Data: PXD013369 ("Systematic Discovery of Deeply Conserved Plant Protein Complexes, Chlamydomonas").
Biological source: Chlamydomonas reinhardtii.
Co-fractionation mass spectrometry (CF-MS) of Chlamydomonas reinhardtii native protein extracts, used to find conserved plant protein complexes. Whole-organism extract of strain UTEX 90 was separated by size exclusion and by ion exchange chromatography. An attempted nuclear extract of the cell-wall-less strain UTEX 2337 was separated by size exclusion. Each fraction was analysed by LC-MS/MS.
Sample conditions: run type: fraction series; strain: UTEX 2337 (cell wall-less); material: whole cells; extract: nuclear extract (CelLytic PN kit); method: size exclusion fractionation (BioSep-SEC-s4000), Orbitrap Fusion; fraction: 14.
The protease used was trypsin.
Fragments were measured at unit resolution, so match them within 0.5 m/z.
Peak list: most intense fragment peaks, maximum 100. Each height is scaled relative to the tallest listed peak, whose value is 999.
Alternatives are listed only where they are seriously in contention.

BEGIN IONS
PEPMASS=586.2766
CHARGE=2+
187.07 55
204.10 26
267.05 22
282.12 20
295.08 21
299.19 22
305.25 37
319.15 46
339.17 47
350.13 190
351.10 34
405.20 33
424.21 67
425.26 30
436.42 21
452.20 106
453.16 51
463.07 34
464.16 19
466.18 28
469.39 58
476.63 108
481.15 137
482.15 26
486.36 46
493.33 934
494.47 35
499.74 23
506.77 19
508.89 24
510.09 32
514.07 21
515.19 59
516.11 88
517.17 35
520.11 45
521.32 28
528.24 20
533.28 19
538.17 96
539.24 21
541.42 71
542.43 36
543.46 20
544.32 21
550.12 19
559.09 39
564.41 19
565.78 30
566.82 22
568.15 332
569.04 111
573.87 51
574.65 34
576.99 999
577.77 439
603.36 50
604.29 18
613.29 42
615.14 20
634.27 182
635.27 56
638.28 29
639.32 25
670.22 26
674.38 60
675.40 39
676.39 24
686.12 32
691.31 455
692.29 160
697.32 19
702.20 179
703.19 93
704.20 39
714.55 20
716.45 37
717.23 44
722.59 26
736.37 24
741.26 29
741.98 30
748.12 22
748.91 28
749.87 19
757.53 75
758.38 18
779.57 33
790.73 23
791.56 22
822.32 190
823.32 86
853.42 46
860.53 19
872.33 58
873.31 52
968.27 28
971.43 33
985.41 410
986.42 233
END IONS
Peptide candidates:
#1 SVYMGPAFDGK (99%)
Theoretical neutral mass: 1170.5379 Da | Cleavages seen: 7 of 10 | Protein: Peptidase M11 gametolysin domain-containing protein (CHLRE_09g388350v5, A0A2K3DDN6) | Protein positions: 235-245
Peak assignments: 204.10 y2 | 319.15 y3 | 350.13 b3 | 351.10 b3 isotope | 463.07 b4-H2O | 466.18 y4 | 481.15 b4 | 482.15 b4 isotope | 493.33 y9++ | 538.17 b5 | 539.24 b5 isotope | 576.99 precursor-H2O++ | 634.27 y6 | 691.31 y7 | 692.29 y7 isotope | 822.32 y8 | 823.32 y8 isotope | 853.42 b8 | 985.41 y9 | 986.42 y9 isotope